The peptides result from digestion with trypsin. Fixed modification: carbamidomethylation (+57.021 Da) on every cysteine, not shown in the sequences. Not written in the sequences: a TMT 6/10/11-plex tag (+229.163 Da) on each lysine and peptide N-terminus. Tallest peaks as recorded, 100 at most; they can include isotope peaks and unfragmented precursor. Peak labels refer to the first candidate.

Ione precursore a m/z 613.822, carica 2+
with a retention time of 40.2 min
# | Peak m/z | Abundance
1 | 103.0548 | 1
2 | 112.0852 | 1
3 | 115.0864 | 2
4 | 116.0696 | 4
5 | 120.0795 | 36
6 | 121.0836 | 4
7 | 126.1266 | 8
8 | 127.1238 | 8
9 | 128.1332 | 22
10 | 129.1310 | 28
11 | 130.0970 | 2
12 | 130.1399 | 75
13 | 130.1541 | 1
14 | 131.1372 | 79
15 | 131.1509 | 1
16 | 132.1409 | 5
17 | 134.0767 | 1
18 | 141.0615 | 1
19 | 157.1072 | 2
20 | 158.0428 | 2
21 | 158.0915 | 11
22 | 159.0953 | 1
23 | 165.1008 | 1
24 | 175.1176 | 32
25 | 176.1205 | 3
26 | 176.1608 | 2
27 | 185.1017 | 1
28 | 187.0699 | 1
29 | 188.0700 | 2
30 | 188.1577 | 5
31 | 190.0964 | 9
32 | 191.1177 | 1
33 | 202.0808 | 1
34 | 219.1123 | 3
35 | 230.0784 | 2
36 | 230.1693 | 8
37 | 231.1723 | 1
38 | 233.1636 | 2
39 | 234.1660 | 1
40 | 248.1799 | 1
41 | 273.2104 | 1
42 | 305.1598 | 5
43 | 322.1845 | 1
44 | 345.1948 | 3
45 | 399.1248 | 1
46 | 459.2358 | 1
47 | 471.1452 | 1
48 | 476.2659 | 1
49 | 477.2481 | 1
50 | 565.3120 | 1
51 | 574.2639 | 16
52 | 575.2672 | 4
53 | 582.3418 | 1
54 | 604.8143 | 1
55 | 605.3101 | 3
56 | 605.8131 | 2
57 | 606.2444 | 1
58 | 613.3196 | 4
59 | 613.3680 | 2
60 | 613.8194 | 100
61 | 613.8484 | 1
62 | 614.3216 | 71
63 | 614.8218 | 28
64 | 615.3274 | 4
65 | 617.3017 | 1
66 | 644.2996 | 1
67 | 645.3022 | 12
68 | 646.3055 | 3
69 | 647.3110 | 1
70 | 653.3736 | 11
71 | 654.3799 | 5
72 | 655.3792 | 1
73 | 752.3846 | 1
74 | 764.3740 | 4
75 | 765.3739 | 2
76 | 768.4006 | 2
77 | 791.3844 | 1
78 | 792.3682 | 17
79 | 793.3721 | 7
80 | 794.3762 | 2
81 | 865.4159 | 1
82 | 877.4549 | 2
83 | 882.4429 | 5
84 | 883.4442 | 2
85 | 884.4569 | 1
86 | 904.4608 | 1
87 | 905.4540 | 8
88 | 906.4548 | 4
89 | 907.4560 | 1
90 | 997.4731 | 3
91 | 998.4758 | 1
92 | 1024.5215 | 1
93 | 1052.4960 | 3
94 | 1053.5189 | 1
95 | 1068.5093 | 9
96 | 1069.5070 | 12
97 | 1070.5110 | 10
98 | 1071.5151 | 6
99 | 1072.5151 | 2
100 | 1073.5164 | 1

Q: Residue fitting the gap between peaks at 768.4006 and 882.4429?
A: A difference of 114.0423 is observed; it matches asparagine (N), residue mass 114.0429.

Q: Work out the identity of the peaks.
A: 112.0852 immonium R-NH3; 120.0795 immonium F; 121.0836 immonium F 13C; 126.1266 reporter; 127.1238 reporter; 128.1332 reporter; 129.1310 reporter; 130.1399 reporter; 131.1372 reporter; 131.1509 reporter; 132.1409 reporter 13C; 157.1072 y1-H2O; 158.0915 y1-NH3; 159.0953 y1-NH3 13C; 175.1176 y1; 176.1205 y1 13C; 187.0699 int DA; 191.1177 int AF-CO; 219.1123 int AF; 230.1693 intact tag; 231.1723 intact tag 13C; 305.1598 y2-NH3; 322.1845 y2; 345.1948 b1; 459.2358 b2; 565.3120 y4-NH3; 574.2639 b3; 575.2672 b3 13C; 582.3418 y4; 604.8143 precursor-H2O^2+; 605.3101 precursor-NH3^2+; 605.8131 precursor-NH3^2+ 13C; 613.8194 precursor^2+; 614.3216 precursor^2+ 13C; 614.8218 precursor^2+ 13C2; 615.3274 precursor^2+ 13C3; 617.3017 a4; 645.3022 b4; 646.3055 b4 13C; 647.3110 b4 13C2; 653.3736 y5; 654.3799 y5 13C; 655.3792 y5 13C2; 764.3740 a5; 765.3739 a5 13C; 768.4006 y6; 792.3682 b5; 793.3721 b5 13C; 794.3762 b5 13C2; 865.4159 y7-NH3; 877.4549 a6; 882.4429 y7; 883.4442 y7 13C; 905.4540 b6; 906.4548 b6 13C; 907.4560 b6 13C2

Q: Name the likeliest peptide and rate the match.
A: DNDAFIFR
Certainty: firm

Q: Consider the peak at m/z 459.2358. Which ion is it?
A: Peak at m/z 459.2358, assigned b2: the first 2 residues (DN), charge 1+.

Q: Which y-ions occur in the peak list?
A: y1, y2, y4, y5, y6 and y7.

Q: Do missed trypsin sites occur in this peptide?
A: It has none.

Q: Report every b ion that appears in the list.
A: b1, b2, b3, b4, b5 and b6.